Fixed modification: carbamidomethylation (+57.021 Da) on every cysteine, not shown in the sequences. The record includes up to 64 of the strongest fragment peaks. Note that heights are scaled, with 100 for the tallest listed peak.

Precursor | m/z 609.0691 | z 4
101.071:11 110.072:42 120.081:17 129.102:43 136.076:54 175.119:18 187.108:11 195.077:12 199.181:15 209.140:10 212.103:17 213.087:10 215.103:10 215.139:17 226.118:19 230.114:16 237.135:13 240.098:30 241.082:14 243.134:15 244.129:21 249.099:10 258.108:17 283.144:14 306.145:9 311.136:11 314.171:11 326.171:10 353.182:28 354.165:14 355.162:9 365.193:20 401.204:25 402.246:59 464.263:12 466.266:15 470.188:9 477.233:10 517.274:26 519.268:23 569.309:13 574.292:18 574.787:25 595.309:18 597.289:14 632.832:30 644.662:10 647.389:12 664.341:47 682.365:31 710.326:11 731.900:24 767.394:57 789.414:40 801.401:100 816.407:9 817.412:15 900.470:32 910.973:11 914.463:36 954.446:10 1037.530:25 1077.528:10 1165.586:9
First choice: QEILEN[Deamidated]KDVVVQHVHFDGLGR
Posterior probability: 95%
Elemental formula: C107H169N31O34 | Calculated mass: 2432.2448 Da | Mass error: +1.0 ppm | Matched intensity: 73% | Backbone bonds with an ion: 15 of 20 | From protein: Sorting and assembly machinery component 50 homolog (SAMM50, Q9Y512) | Species: Homo sapiens
Labelled peaks:
101.071 11 a(1)
110.072 42 immonium H
120.081 17 immonium F
129.102 43 ?
136.076 54 ?
175.119 18 y(1)
187.108 11 internal DV-28
195.077 12 ?
199.181 15 ?
209.140 10 internal HV-28
212.103 17 ?
213.087 10 ?
215.103 10 internal DV
215.139 17 internal EI-28
226.118 19 ?
230.114 16 a(2)
237.135 13 internal HV
240.098 30 b(2)-18
241.082 14 b(2)-17
243.134 15 internal EI
244.129 21 internal N[Deamidated]K
249.099 10 ?
258.108 17 b(2)
283.144 14 ?
306.145 9 ?
311.136 11 ?
314.171 11 internal DVV
326.171 10 ?
353.182 28 b(3)-18
354.165 14 b(3)-17
355.162 9 ?
365.193 20 internal VQH
401.204 25 y(7)^2
402.246 59 y(4)
464.263 12 internal VVQH
466.266 15 b(4)-18
470.188 9 ?
477.233 10 b(8)-18^2
517.274 26 y(5)
519.268 23 y(9)^2
569.309 13 y(15)^3
574.292 18 y(10)-18^2
574.787 25 y(10)-17^2
595.309 18 b(5)-18
597.289 14 ?
632.832 30 y(11)^2
644.662 10 ?
647.389 12 ?
664.341 47 y(6)
682.365 31 y(12)^2
710.326 11 ?
731.900 24 y(13)^2
767.394 57 b(13)^2
789.414 40 y(14)^2
801.401 100 y(7)
816.407 9 ?
817.412 15 ?
900.470 32 y(8)
910.973 11 y(16)^2
914.463 36 ?
954.446 10 b(8)-17
1037.530 25 y(9)
1077.528 10 ?
1165.586 9 y(10)

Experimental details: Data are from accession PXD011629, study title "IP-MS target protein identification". Recorded for this sample: material: SDS-PAGE gel band of immunoprecipitate; treatment: immunoprecipitation with monoclonal antibody; extract: antibody pull-down, in-gel digest. Digestion protease: trypsin. The method of fragmentation was HCD.